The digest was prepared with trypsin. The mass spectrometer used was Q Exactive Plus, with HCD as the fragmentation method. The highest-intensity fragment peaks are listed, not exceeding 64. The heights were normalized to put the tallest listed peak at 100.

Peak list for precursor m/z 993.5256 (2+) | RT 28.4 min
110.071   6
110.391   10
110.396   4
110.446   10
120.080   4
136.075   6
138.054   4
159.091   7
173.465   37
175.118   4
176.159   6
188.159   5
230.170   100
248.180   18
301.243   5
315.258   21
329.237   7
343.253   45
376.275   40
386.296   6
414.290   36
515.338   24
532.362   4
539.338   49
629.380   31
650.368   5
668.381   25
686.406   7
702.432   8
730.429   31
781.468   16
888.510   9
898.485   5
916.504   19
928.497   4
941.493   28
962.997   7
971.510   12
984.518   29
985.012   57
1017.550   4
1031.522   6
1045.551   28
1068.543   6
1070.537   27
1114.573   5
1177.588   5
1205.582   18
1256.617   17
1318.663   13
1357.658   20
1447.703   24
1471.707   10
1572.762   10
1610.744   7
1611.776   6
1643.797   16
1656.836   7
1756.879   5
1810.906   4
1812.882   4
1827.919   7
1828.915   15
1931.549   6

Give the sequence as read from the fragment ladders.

The neutral mass of the precursor (m/z 993.5256, 2+) is 1985.037 Da.

With water plus a proton (19.018) as the starting point, the y ladder from the C-terminus reads:
y1 376.275: +357.257 = K(+229.16)
y2 539.338: +163.063 = Y
y3 668.381: +129.043 = E
y4 781.468: +113.087 = L/I
y5 941.493: +160.025 = C(+57.02)
y6 1070.537: +129.044 = E
y7 1256.617: +186.080 = W
y8 1357.658: +101.041 = T
y9 1471.707: +114.049 = N
y10 1572.762: +101.055 = T
y11 1643.797: +71.035 = A
Spacing between the final y ion and MH+: 342.25 = L/I with the terminal +229.16

From a start of one proton (1.007), the b ions read from the N-terminal end:
b1 343.253: +342.246 = L/I with the terminal +229.16
b2 414.290: +71.037 = A
b3 515.338: +101.048 = T
b4 629.380: +114.042 = N
b5 730.429: +101.049 = T
b6 916.504: +186.075 = W
b7 1045.551: +129.047 = E
b8 1205.582: +160.031 = C(+57.02)
b9 1318.663: +113.081 = L/I
b10 1447.703: +129.040 = E
Remainder from the last b ion to MH+ minus water: 520.33 = a gap (could be K(+229.16) + Y, in either order)

Matched peptide: (tmt)-LATNTWEC(cam)LEYK(tmt). Calculated mass: 1985.033 Da. Telling L from I takes more than these masses.

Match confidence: 99%
Fragment annotation:
| m/z | ion |
|---|---|
| 376.28 | y1 |
| 539.34 | y2 |
| 668.38 | y3 |
| 781.47 | y4 |
| 941.49 | y5 |
| 1070.54 | y6 |
| 1256.62 | y7 |
| 1357.66 | y8 |
| 1471.71 | y9 |
| 1572.76 | y10 |
| 1643.80 | y11 |
| 343.25 | b1 |
| 414.29 | b2 |
| 515.34 | b3 |
| 629.38 | b4 |
| 730.43 | b5 |
| 916.50 | b6 |
| 1045.55 | b7 |
| 1205.58 | b8 |
| 1318.66 | b9 |
| 1447.70 | b10 |
| 650.37 | y3-H2O |
| 315.26 | a1 |
| 386.30 | a2 |
| 702.43 | a5 |
| 888.51 | a6 |
| 1017.55 | a7 |
| 1177.59 | a8 |
| 984.52 | p-H2O 2+ |
| 985.01 | p-NH3 2+ |
| 136.08 | immonium Y |
| 159.09 | immonium W |
| 230.17 | cleaved tag |